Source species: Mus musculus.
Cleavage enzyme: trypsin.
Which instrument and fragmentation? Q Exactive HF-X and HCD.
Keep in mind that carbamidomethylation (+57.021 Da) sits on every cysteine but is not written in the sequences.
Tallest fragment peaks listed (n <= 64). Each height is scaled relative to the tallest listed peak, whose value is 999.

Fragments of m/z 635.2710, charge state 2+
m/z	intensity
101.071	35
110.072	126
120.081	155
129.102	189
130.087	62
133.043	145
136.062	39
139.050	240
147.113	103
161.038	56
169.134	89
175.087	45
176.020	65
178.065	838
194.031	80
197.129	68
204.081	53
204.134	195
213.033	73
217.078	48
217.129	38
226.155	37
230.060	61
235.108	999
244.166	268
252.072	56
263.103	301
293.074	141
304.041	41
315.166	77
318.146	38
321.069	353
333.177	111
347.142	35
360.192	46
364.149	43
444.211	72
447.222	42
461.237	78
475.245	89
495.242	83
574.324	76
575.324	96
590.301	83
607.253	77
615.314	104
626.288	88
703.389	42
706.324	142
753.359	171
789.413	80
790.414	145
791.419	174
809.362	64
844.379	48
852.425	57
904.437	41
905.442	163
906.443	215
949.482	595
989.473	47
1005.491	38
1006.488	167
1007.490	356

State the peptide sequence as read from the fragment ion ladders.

From precursor m/z 635.2710 and charge 2+, the neutral mass comes to 1268.527 Da.

Here is the y series, read from the C-terminus and starting from water plus a proton (19.018):
y1 147.113: +128.095 = K
y2 244.166: +97.053 = P
y? 590.301: +346.135 = an unread stretch
y? 753.359: +163.058 = Y
y? 852.425: +99.066 = V
y? 949.482: +97.057 = P
What is left from the last y ion to MH+: 320.05 = maybe C(+57.02) + C(+57.02)

So far the sequence reads {320.05}PVY{346.135}PK, with masses in place of the unread parts.

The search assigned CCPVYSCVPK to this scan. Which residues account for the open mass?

C(+57.02)C(+57.02) weighs 320.061, for the gap of 320.05.
SC(+57.02)V weighs 346.131, for the gap of 346.135.
Calculated mass 1268.535 Da; observed 1268.527 Da.

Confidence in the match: 90%
Fragment matches: 129.10 [y1-H2O], 130.09 [y1-NH3], 133.04 [a1], 147.11 [y1], 226.16 [y2-H2O], 244.17 [y2], 293.07 [a2], 321.07 [b2], 360.19 [int(PVY)], 447.22 [int(PVYS)], 475.25 [y8^2], 590.30 [y5], 607.25 [int(PVYSC)], 706.32 [int(PVYSCV)], 753.36 [y6], 852.43 [y7], 949.48 [y8]
Another precursor seems to contribute: DFTDSQLQEGK/2 at m/z 634.29, with 204.13 [y2], 263.10 [b2], 333.18 [y3], 364.15 [b3], 461.24 [y4], 574.32 [y5], 789.41 [y7], 904.44 [y8], 1005.49 [y9]